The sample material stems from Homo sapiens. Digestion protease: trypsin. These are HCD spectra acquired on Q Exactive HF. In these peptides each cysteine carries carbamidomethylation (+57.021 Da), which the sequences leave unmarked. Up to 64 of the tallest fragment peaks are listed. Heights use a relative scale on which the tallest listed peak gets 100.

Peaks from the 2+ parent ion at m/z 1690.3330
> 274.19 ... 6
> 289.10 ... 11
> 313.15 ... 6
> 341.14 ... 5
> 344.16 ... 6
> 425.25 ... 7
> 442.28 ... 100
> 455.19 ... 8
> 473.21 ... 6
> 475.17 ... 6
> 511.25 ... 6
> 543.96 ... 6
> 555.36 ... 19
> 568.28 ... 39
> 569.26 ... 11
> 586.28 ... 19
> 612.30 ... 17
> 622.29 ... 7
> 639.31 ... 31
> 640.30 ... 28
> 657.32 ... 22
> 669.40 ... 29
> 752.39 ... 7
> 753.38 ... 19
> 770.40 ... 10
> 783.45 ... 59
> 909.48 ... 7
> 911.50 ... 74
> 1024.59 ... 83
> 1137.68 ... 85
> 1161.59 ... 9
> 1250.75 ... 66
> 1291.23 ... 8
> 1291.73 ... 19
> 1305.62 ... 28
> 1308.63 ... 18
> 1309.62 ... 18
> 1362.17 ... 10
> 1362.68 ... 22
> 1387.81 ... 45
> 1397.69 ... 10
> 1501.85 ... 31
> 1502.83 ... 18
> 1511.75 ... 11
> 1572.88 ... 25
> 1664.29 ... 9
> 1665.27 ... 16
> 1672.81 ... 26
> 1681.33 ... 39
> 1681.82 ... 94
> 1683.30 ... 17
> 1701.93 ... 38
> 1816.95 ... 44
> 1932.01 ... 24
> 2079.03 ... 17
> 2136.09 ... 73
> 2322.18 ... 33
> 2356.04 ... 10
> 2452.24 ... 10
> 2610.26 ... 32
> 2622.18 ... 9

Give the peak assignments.
y2 +VR 274.19, y4 +PA 442.28, y5 +L 555.36, y6 +N 669.40, y7 +N 783.45, y8 +Q 911.50, y9 +L 1024.59, y10 +L 1137.68, y11 +L 1250.75, y12 +H 1387.81, y13 +N 1501.85, y14 +A 1572.88, y15 +E 1701.93, y16 +D 1816.95, y17 +D 1932.01, y18 +F 2079.03, y19 +G 2136.09, y20 +W 2322.18, y20^2 1161.59, y22 +CQ 2610.26, y22^2 1305.62, y23^2 +I 1362.17, y24^2 +A 1397.69, b6 586.28, b7 +A 657.32, b8 +I 770.40, b21 2356.04, y4-NH3 425.25, b4-H2O 341.14, b5-H2O 455.19, b6-H2O 568.28, b6-NH3 569.26, b7-H2O 639.31, b7-NH3 640.30, b8-H2O 752.39, b8-NH3 753.38, precursor-H2O^2 1681.33, precursor-NH3^2 1681.82, int(CQ) 289.10, int(TGAN) 344.16, int(AICQ) 473.21, int(CQW) 475.17, y23^2 13C 1362.68

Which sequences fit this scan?
ETGANLAICQWGFDDEANHLLLQNNLPAVR, 99%